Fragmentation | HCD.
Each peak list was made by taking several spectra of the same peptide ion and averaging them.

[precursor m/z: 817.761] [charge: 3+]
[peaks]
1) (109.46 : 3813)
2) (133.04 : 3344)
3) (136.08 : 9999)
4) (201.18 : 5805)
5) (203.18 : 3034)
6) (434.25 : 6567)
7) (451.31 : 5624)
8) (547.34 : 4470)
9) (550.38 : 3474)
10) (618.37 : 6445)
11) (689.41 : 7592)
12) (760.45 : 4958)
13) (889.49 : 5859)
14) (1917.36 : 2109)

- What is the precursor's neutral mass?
  The calculation (m/z − 1.00728) × 3 returns 2450.261 Da.

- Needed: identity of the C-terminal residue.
  Lysine, written K.

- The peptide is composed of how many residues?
  Peptide length = 17 residues.

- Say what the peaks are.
  451.31 → y1 +K[+304.2054]
550.38 → y2 +V
434.25 → b1 +[+304.2054]-E
547.34 → b2 +L
618.37 → b3 +A
689.41 → b4 +A
760.45 → b5 +A
889.49 → b6 +E
133.04 → C(cam) immonium
136.08 → Y immonium

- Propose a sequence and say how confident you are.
  #1 [+304.2054]-ELAAAEFDGYC[+57.0215]AGELVK[+304.2054] (confident)

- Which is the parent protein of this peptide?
  Nucleoid-associated protein At2g24020, chloroplastic (STIC2, O82230), residues 99 to 115.